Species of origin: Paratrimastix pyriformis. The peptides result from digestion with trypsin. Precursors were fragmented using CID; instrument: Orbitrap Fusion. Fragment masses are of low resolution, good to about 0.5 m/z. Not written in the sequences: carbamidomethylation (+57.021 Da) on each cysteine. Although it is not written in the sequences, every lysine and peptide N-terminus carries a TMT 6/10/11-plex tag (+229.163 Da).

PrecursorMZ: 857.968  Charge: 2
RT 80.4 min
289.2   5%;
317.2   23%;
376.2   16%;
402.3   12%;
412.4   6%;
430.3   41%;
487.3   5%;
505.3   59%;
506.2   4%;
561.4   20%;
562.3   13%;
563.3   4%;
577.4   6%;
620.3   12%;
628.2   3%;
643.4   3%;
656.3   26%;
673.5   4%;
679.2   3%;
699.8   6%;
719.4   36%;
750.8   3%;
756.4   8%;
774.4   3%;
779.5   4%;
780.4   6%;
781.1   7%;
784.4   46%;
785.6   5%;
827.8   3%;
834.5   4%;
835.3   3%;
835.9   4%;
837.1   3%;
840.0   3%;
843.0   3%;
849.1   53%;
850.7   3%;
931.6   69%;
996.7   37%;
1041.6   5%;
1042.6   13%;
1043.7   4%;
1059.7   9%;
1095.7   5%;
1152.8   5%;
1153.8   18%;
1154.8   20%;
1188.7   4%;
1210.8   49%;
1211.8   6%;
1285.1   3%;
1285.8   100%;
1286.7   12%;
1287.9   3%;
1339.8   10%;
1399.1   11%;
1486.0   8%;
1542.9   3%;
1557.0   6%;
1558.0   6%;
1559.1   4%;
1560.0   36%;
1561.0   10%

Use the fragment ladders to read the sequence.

The uncharged mass of the precursor at m/z 857.968 (2+) is 1713.921 Da.

y series, reading in from the C-terminus, initial value water plus a proton (19.018):
y1 376.2: +357.2 = K(+229.16)
y2 505.3: +129.1 = E
y3 620.3: +115.0 = D
y4 719.4: +99.1 = V
y5 834.5: +115.1 = D
y6 931.6: +97.1 = P
y7 1059.7: +128.1 = Q
y8 1188.7: +129.0 = E
y9 1285.8: +97.1 = P
y10 1399.1: +113.3 = L/I
Gap between the last y ion and the whole peptide (MH+): 315.8 = S with the terminal +229.16

b fragments, read from the N-terminus, starting with one proton (1.007):
b1 317.2: +316.2 = S with the terminal +229.16
b2 430.3: +113.1 = L/I
b4 656.3: +226.0 = perhaps E + P, or L/I + L/I (order unknown)
b5 784.4: +128.1 = Q
b7 996.7: +212.3 = perhaps D + P, or L/I + V (order unknown)
b8 1095.7: +99.0 = V
b9 1210.8: +115.1 = D
b10 1339.8: +129.0 = E
Last b ion to MH+ minus water: 357.1 = K(+229.16)

Answer: the peptide is SLPEQPDVDEK, with calculated mass 1713.919 Da. Telling L from I takes more than these masses.

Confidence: firm
What each peak is:
- 289.2: a1
- 317.2: b1
- 376.2: y1
- 402.3: a2
- 412.4: b2-H2O
- 430.3: b2
- 487.3: y2-H2O
- 505.3: y2
- 506.2: y2 isotope
- 620.3: y3
- 643.4: y9++
- 656.3: b4
- 699.8: y10++
- 719.4: y4
- 756.4: a5
- 784.4: b5
- 785.6: b5 isotope
- 834.5: y5
- 849.1: parent-H2O++
- 931.6: y6
- 996.7: b7
- 1041.6: y7-H2O
- 1042.6: y7-NH3
- 1043.7: y7-NH3 isotope
- 1059.7: y7
- 1095.7: b8
- 1188.7: y8
- 1210.8: b9
- 1211.8: b9 isotope
- 1285.8: y9
- 1286.7: y9 isotope
- 1339.8: b10
- 1399.1: y10